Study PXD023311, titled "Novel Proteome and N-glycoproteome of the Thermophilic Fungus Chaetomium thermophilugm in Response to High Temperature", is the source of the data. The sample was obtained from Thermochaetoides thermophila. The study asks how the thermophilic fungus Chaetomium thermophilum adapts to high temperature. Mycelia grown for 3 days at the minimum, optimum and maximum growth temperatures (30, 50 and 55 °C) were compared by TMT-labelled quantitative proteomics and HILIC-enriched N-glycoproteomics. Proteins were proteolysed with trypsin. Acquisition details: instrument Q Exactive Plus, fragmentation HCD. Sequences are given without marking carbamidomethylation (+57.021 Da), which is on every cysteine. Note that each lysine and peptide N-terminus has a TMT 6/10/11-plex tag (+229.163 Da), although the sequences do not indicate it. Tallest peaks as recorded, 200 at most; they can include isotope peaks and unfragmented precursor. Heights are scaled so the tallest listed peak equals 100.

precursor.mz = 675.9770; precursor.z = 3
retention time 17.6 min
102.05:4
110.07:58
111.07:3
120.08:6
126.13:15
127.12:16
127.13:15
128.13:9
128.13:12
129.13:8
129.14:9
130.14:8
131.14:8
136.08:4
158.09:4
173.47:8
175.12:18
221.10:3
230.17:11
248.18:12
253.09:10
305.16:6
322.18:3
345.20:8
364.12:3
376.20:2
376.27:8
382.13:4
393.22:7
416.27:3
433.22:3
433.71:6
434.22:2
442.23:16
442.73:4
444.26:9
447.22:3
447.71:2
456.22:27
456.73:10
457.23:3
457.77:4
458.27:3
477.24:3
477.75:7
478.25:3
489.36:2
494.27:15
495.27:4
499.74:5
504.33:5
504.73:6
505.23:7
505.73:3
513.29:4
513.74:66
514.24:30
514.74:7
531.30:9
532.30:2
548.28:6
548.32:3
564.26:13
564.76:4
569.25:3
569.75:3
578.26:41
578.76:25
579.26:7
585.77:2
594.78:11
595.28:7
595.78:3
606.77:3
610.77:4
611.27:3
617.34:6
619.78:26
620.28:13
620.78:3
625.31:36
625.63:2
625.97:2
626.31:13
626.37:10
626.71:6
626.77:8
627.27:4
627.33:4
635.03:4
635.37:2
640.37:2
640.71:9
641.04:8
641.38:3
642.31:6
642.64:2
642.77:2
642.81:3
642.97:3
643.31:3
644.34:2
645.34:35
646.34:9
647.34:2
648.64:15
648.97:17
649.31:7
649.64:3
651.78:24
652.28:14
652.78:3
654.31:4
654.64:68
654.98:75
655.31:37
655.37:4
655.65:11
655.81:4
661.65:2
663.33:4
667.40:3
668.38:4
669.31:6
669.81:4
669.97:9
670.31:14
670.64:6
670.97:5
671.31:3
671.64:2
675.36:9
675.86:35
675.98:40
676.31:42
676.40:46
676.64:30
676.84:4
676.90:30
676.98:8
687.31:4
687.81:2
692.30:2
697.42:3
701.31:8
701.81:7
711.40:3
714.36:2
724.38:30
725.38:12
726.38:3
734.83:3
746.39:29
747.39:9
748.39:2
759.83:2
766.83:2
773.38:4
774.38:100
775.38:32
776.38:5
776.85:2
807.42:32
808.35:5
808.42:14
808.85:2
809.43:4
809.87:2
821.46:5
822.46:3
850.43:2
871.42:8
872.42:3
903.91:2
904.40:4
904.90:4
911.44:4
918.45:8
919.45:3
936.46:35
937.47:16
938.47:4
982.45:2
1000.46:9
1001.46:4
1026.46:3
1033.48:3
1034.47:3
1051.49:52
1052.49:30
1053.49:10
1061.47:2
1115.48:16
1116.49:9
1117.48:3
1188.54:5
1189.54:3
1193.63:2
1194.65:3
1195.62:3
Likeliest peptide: DVSNEHDEM[Oxidation]VMTAFR
Conf.: very high, 99%
Mods: oxidation on M9
Theoretical neutral mass: 2024.9135 Da
Precursor mass error: -2.1 ppm
Backbone bonds with an ion: 14 of 14
From protein: NAD-specific glutamate dehydrogenase (CTHT_0027020, G0S6V6)
Species: Chaetomium thermophilum
Measured neutral mass: 2024.909 Da
Annotated peaks:
- b5, 774.38
- p-CH4SO^3 iso1, 654.98
- p-CH4SO^3, 654.64
- b7^2, 513.74
- H immonium, 110.07
- y9-CH4SO, 1051.49
- p^3 iso1, 676.31
- b8^2, 578.26
- p^3, 675.98
- p-CH4SO^3 iso2, 655.31
- y5, 625.31
- y8-CH4SO, 936.46
- b4, 645.34
- b5 iso1, 775.38
- y7-CH4SO, 807.42
- p^3 iso2, 676.64
- b7^2 iso1, 514.24
- y6, 724.38
- y9-CH4SO iso1, 1052.49
- a5, 746.39
- b6^2, 456.22
- b8^2 iso1, 578.76
- b9^2, 651.78
- y1, 175.12
- y9, 1115.48
- y8-CH4SO iso1, 937.47
- tag reporter, 127.12
- y4, 494.27
- tag reporter, 126.13
- tag reporter, 127.13
- p-NH3^3, 670.31
- b9^2 iso1, 652.28
- y7-CH4SO iso1, 808.42
- y5 iso1, 626.31
- tag reporter, 128.13
- y6 iso1, 725.38
- p-CH4SO^3 iso3, 655.65
- tag ion, 230.17
- y10-CH4SO^2, 594.78
- y9-CH4SO iso2, 1053.49
- internal HD, 253.09
- b6^2 iso1, 456.73
- p-H2O^3, 669.97
- y8, 1000.46
- b4 iso1, 646.34
- b2, 444.26
- tag reporter, 128.13
- tag reporter, 129.14
- a5 iso1, 747.39
- y9 iso1, 1116.49
- b3, 531.30
- tag reporter, 131.14
- b1, 345.20
- tag reporter, 130.14
- y7, 871.42
- b10^2, 701.31
- tag reporter, 129.13
- p^3 iso3, 676.98
- y10^2, 626.77
- y10-CH4SO^2 iso1, 595.28
- y3, 393.22
- b7^2 iso2, 514.74
- b7-NH3^2, 505.23
- b10^2 iso1, 701.81
- b8^2 iso2, 579.26
- y2-NH3, 305.16
- F immonium, 120.08
- p-NH3^3 iso1, 670.64
- a4, 617.34
- b7-H2O^2, 504.73
- b5 iso2, 776.38
- b12-H2O^2, 808.35
- y10-CH4SO, 1188.54
- p-NH3^3 iso2, 670.97
- b3-H2O, 513.29
- b6, 911.44
- y8 iso1, 1001.46
- y8-CH4SO iso2, 938.47
- b4-H2O, 627.33
- y4 iso1, 495.27
- internal EHD, 382.13
- y1-NH3, 158.09
- E immonium, 102.05
- b7-NH3^2 iso1, 505.73
- b7, 1026.46
- a2, 416.27
- y10-CH4SO iso1, 1189.54
- y10-CH4SO^2 iso2, 595.78
- y2, 322.18
- b8-NH3^2, 569.75
- p-NH3^3 iso3, 671.31
- b6^2 iso2, 457.23
- b8-H2O^2, 569.25
- b9^2 iso2, 652.78
- y9 iso2, 1117.48
- internal EHD-H2O, 364.12
- y7 iso1, 872.42
- H immonium iso1, 111.07
- y4-NH3, 477.24
- y6 iso2, 726.38
- b6-H2O^2, 447.22
- a5 iso2, 748.39
- b11^2, 766.83
- b9-H2O^2, 642.77
- b10-H2O^2, 692.30
- b12-H2O^2 iso1, 808.85
- b6-NH3^2, 447.71
- y3-NH3, 376.20
- b4 iso2, 647.34
- b3 iso1, 532.30
- y8-H2O, 982.45